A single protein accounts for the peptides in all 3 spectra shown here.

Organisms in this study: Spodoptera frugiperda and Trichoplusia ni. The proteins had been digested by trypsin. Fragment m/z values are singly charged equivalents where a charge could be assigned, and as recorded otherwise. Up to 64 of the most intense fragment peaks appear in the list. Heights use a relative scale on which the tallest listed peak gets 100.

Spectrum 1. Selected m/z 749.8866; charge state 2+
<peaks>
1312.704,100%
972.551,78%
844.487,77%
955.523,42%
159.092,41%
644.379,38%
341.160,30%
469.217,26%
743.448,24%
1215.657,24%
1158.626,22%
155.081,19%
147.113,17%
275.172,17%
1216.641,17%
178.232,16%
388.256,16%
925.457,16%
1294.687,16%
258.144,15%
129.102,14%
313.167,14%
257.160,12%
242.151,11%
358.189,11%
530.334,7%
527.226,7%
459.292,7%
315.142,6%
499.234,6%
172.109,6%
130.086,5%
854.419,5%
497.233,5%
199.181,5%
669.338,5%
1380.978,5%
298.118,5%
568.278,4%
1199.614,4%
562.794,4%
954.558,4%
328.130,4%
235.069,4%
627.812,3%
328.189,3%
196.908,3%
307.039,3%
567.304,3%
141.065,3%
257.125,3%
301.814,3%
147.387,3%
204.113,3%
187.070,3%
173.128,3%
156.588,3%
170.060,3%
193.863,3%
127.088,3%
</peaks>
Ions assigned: y1 147.113, y2 275.172, y3 388.256, y4 459.292, y5 530.334, y6 644.379, y7 743.448, y8 844.487, y9 972.551, y10 1158.626, y11 1215.657, y12 1312.704, b2 187.070, b5 527.226, y1-H2O 129.102, y1-NH3 130.086, y2-H2O 257.160, y2-NH3 258.144, y9-NH3 955.523, y12-H2O 1294.687, a5 499.234, int PG-CO 127.088, int PG 155.081, int LQ 242.151, int NAA 257.125, int PGW 341.160, int PGWQ 469.217, int PGWQTV 669.338, W immonium 159.092
Hits:
* ADPGWQTVNAALQK, confident, 99%

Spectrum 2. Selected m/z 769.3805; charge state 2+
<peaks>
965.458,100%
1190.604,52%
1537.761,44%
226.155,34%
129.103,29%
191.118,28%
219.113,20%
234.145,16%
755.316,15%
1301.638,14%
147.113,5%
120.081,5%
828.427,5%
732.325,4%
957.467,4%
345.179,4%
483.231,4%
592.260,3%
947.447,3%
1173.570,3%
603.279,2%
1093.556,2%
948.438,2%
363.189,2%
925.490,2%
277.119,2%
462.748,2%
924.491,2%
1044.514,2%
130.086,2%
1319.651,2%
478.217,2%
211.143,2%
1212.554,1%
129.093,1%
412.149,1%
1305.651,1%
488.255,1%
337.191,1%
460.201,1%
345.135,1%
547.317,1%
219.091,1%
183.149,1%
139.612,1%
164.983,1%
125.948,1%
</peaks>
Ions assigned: y1 147.113, y2 234.145, y3 363.189, y4 478.217, y5 592.260, y6 755.316, y8 965.458, y8(2+) 483.231, y9 1093.556, y10 1190.604, y11 1319.651, b2 219.113, y1-H2O 129.103, y1-NH3 130.086, y3-H2O 345.179, y4-H2O 460.201, y8-H2O 947.447, y8-NH3 948.438, y10-NH3 1173.570, y11-H2O 1301.638, a2 191.118, parent 1537.761, int PI-CO 183.149, int PI 211.143, int PK 226.155, int FE 277.119, int PIYND 603.279, int PIYNDE 732.325, F immonium 120.081
Hits:
* AFEPKPIYNDESK, confident, 99%

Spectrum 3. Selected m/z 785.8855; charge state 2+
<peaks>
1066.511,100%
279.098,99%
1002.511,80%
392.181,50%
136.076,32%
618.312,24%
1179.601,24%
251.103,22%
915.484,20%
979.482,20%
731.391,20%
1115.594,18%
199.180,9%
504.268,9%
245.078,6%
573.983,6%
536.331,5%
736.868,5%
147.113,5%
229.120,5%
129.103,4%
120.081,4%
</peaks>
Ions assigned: y1 147.113, y4 504.268, y5 618.312, y6 731.391, y8 979.482, y9 1066.511, y10 1179.601, b2 279.098, b3 392.181, y1-H2O 129.103, y8-CH4SO 915.484, y9-CH4SO 1002.511, y10-CH4SO 1115.594, a2 251.103, int DL 229.120, Y immonium 136.076
Hits:
* YDLLSTM[Oxidation]INDLEK, confident, 99%

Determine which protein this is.
Protein PTCD3 homolog, mitochondrial-like (LOC113508484, A0A7E5X4M0, Trichoplusia ni).

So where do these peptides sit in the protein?
AFEPKPIYNDESK (134-146), YDLLSTMINDLEK (370-382), ADPGWQTVNAALQK (581-594).

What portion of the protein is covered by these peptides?
40/714 residues (6%).